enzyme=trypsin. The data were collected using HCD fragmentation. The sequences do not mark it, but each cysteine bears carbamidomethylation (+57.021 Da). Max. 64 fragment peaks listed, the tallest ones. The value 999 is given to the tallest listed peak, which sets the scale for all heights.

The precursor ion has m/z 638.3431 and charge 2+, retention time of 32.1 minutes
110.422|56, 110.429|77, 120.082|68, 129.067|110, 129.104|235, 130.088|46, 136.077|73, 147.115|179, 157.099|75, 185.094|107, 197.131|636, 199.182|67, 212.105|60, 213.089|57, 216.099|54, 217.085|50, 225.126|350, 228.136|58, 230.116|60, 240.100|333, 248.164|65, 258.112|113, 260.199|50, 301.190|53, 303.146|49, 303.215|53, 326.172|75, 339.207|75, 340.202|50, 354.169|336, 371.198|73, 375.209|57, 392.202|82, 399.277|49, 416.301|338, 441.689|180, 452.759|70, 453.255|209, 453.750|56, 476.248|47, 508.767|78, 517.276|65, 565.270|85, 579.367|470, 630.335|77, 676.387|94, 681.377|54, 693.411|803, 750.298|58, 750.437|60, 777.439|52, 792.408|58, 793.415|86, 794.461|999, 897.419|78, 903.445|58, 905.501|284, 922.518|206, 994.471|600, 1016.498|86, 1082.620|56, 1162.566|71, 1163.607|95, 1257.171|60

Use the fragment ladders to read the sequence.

Since the precursor at m/z 638.3431 has charge 2+, its neutral mass is 1274.672 Da.

y series from the C-terminal end, starting value H2O + H+ (19.018):
y1 147.115: +128.097 = K
y2 260.199: +113.084 = L/I
y3 416.301: +156.102 = R
y4 579.367: +163.066 = Y
y5 693.411: +114.044 = N
y6 794.461: +101.050 = T
y7 922.518: +128.057 = Q
Between the last y ion and the whole peptide (MH+): 353.16 = an unread stretch

b ladder, read from the N-terminal end, beginning with a proton (1.007):
b ion 225.126: +224.119 = an unread stretch
b ion 354.169: +129.043 = E
b ion 1016.498: +662.329 = an unread stretch
Taking water and the last b ion from MH+ leaves 241.17 = a mass that would fit K + L/I

Result: <gap 224.119>EQTNYRLK, incomplete where a mass is shown. Read L as L or I.

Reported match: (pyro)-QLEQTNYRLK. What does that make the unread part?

Gap 224.119 -> (pyro)-QL (224.116)
The whole peptide comes to 1274.662 Da, against 1274.672 measured.

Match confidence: confident
Marked peaks: 147.115 is y1+ | 260.199 is y2+ | 416.301 is y3+ | 579.367 is y4+ | 693.411 is y5+ | 794.461 is y6+ | 922.518 is y7+ | 225.126 is b2+ | 354.169 is b3+ | 1016.498 is b8+ | 129.104 is y1-H2O+ | 130.088 is y1-NH3+ | 399.277 is y3-NH3+ | 676.387 is y5-NH3+ | 777.439 is y6-NH3+ | 905.501 is y7-NH3+ | 452.759 is y7-H2O++ | 453.255 is y7-NH3++ | 517.276 is y8-H2O++ | 565.270 is b5-H2O+ | 197.131 is a2+ | 326.172 is a3+ | 212.105 is internal QT-H2O | 216.099 is internal TN | 230.116 is internal QT | 240.100 is internal EQ-H2O | 258.112 is internal EQ | 371.198 is internal LEQ | 136.077 is Y immonium